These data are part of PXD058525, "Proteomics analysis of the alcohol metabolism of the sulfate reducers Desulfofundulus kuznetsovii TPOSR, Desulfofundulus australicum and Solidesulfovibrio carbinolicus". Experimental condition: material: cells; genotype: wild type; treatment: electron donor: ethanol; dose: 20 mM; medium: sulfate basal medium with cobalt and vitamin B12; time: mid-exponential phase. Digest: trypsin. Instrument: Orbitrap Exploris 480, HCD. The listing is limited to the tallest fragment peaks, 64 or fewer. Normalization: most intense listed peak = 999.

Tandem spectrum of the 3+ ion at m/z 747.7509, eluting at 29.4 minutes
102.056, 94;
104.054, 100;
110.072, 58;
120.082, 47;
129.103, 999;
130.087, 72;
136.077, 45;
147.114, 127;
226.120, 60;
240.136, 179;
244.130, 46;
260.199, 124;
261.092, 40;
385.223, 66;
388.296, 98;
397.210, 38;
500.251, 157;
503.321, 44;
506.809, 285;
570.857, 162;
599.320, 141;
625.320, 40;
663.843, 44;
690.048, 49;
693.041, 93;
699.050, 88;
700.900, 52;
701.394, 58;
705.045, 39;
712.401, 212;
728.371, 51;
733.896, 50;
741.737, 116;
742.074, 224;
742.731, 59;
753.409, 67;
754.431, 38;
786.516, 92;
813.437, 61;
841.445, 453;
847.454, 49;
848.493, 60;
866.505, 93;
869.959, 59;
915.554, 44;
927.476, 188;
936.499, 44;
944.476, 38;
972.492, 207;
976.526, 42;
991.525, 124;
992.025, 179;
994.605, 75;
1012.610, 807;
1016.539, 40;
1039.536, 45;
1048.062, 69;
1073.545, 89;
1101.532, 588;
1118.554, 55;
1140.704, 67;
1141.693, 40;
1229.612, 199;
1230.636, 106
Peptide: RIDDVLEMEKPEGLIDKLK (99%)
PTMs: none
Formula: C98H169N25O32S
Monoisotopic mass: 2240.2086 Da
Explained intensity: 79%
Ion assignments:
102.056, 94 <immonium E>;
104.054, 100 <immonium M>;
110.072, 58 <none>;
120.082, 47 <none>;
129.103, 999 <y1-H2O>;
130.087, 72 <y1-NH3>;
136.077, 45 <none>;
147.114, 127 <y1>;
226.120, 60 <none>;
240.136, 179 <none>;
244.130, 46 <int. DK>;
260.199, 124 <y2>;
261.092, 40 <int. EM>;
385.223, 66 <b3>;
388.296, 98 <y3>;
397.210, 38 <int. PEGL>;
500.251, 157 <b4>;
503.321, 44 <y4>;
506.809, 285 <y9++>;
570.857, 162 <y10++>;
599.320, 141 <b5>;
625.320, 40 <int. PEGLID>;
663.843, 44 <b11++>;
690.048, 49 <none>;
693.041, 93 <none>;
699.050, 88 <none>;
700.900, 52 <y12++>;
701.394, 58 <none>;
705.045, 39 <none>;
712.401, 212 <b6>;
728.371, 51 <b12++>;
733.896, 50 <none>;
741.737, 116 <prec-H2O+++>;
742.074, 224 <prec-NH3+++>;
742.731, 59 <none>;
753.409, 67 <none>;
754.431, 38 <none>;
786.516, 92 <y7>;
813.437, 61 <none>;
841.445, 453 <b7>;
847.454, 49 <none>;
848.493, 60 <none>;
866.505, 93 <none>;
869.959, 59 <b15++>;
915.554, 44 <y8>;
927.476, 188 <b16++>;
936.499, 44 <none>;
944.476, 38 <none>;
972.492, 207 <b8>;
976.526, 42 <none>;
991.525, 124 <b17++>;
992.025, 179 <b17++ isotope>;
994.605, 75 <y9-H2O>;
1012.610, 807 <y9>;
1016.539, 40 <none>;
1039.536, 45 <none>;
1048.062, 69 <b18++>;
1073.545, 89 <none>;
1101.532, 588 <b9>;
1118.554, 55 <none>;
1140.704, 67 <y10>;
1141.693, 40 <none>;
1229.612, 199 <b10>;
1230.636, 106 <none>